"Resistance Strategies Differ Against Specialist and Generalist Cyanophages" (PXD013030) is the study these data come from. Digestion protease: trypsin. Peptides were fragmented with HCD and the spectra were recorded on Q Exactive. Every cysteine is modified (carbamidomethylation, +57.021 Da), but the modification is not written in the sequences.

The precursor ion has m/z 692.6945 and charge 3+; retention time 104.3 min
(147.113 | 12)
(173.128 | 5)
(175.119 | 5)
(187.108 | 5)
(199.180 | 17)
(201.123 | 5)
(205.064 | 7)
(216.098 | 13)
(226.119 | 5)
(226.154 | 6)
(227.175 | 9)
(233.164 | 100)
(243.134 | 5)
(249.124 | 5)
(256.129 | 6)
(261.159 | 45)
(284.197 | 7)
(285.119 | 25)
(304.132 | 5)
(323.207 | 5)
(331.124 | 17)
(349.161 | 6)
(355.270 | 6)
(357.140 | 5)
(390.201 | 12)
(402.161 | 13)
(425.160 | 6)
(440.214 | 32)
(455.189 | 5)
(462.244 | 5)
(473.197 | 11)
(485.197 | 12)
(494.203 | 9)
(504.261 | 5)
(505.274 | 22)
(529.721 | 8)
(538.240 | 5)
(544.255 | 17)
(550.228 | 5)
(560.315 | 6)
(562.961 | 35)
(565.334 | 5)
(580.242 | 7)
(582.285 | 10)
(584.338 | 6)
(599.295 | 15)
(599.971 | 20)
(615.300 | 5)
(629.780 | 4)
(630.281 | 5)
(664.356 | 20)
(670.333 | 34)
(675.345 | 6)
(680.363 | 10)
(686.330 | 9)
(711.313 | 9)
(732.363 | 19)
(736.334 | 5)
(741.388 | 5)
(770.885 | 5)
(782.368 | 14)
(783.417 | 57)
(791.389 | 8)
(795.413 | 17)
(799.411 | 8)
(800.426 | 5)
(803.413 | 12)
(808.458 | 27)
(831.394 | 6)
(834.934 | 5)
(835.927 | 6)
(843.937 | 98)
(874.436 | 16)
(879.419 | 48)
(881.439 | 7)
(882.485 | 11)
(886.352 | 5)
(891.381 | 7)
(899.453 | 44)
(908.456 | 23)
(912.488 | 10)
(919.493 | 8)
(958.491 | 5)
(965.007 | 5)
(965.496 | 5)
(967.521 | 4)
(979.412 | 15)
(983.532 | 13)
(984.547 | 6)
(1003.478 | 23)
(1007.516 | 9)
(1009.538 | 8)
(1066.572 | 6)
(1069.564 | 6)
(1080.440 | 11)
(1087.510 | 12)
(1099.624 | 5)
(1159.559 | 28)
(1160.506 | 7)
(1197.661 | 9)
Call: FIEPPKLEDKPAESGGYAK
How sure: almost certain, 99%
Mods: none; Molecular formula: C95H146N22O30; Bond coverage: 9 of 18; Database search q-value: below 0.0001; Precursor neutral mass: 2075.062 Da
Peak annotations:
147.113  y1
201.123  y2-17
233.164  a2
261.159  b2
323.207  internal PPK
331.124  internal ESGG
390.201  b3
440.214  y9(2+)
504.261  y10(2+)
562.961  y16(3+)
565.334  internal PPKLE
582.285  y6
680.363  internal PPKLED
782.368  y8
795.413  y15(2+)
808.458  b7-17
834.934  y16-18(2+)
843.937  y16(2+)
879.419  y9
899.453  y17-18(2+)
908.456  y17(2+)
965.007  y18(2+)
1007.516  y10
1069.564  b9
1197.661  b10